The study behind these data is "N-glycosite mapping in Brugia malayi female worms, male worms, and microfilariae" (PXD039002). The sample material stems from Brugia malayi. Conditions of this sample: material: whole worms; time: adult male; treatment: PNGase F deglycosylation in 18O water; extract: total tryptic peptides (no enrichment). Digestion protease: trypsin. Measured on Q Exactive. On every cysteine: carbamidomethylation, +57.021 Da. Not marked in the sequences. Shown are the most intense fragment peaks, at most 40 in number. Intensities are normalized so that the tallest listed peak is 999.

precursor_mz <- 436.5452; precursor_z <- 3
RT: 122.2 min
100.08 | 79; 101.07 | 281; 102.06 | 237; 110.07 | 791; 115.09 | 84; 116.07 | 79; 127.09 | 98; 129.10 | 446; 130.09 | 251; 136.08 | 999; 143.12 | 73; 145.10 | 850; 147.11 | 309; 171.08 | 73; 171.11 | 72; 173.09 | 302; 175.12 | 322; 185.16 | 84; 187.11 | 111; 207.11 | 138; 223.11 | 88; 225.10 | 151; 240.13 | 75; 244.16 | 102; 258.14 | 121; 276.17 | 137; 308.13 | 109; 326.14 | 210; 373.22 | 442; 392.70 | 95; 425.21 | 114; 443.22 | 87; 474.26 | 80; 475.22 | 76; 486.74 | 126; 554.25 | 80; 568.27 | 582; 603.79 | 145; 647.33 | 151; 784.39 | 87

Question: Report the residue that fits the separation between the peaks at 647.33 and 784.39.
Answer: Gap 137.06: histidine (H), residue mass 137.06.

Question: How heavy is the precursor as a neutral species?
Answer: That works out to 1306.614 Da: (m/z − 1.00728) × 3.

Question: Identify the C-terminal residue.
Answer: Lysine (K)

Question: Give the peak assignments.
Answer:
* 147.11 = y1 +K
* 647.33 = y6
* 784.39 = y7 +H
* 392.70 = y7++
* 443.22 = y8++ +T
* 486.74 = y9++ +S
* 568.27 = y10++ +Y
* 603.79 = y11++ +A
* 173.09 = b2 +TA
* 129.10 = y1-H2O
* 130.09 = y1-NH3
* 258.14 = y2-H2O
* 145.10 = a2
* 225.10 = HS internal
* 308.13 = STH-H2O internal
* 326.14 = STH internal
* 102.06 = E immonium
* 110.07 = H immonium
* 136.08 = Y immonium

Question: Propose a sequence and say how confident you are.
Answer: {"TAYSTHSGNLEK": 0.99}